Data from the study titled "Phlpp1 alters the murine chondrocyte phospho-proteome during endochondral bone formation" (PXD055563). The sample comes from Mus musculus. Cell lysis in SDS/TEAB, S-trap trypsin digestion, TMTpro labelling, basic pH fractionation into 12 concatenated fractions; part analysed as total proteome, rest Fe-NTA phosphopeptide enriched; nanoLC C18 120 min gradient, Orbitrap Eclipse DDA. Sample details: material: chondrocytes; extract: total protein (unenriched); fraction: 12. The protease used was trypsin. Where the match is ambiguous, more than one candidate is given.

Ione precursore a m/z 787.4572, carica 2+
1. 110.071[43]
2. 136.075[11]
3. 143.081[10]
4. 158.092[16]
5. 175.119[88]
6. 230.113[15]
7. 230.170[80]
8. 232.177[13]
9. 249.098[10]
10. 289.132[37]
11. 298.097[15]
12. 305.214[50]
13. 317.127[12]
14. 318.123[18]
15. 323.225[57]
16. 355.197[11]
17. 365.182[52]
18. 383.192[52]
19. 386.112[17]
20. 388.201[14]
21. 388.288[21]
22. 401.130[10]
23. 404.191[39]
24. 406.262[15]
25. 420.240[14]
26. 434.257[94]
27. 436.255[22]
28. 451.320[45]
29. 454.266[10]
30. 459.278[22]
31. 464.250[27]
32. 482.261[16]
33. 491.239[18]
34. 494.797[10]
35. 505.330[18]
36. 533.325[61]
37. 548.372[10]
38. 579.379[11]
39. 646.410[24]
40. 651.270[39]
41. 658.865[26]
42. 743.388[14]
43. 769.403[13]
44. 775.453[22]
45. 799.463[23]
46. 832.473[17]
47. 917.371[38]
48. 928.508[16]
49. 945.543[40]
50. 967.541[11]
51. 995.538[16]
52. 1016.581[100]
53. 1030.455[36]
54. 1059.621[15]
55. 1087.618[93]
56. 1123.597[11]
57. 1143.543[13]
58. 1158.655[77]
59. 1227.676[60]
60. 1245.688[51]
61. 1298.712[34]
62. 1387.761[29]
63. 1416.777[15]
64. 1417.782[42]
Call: [+304.2071]-EVIEGYQK[+304.2071]
Est. probability: 99%
Alternative assignments: none
PTMs: a TMTpro tag on the N-terminus and a TMTpro tag on K8; Precursor error: -0.6 ppm; Matched intensity: 23%; Bonds covered: 7 of 7; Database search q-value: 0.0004; Organism: Mus musculus; Order taken from the database: none
Annotation: 136.08 -> immonium Y | 305.21 -> tag ion | 406.26 -> a1 | 434.26 -> b1 | 451.32 -> y1 | 505.33 -> a2 | 533.33 -> b2 | 579.38 -> y2 | 646.41 -> b3 | 775.45 -> b4 | 799.46 -> y4 | 832.47 -> b5 | 928.51 -> y5 | 967.54 -> a6 | 995.54 -> b6 | 1123.60 -> b7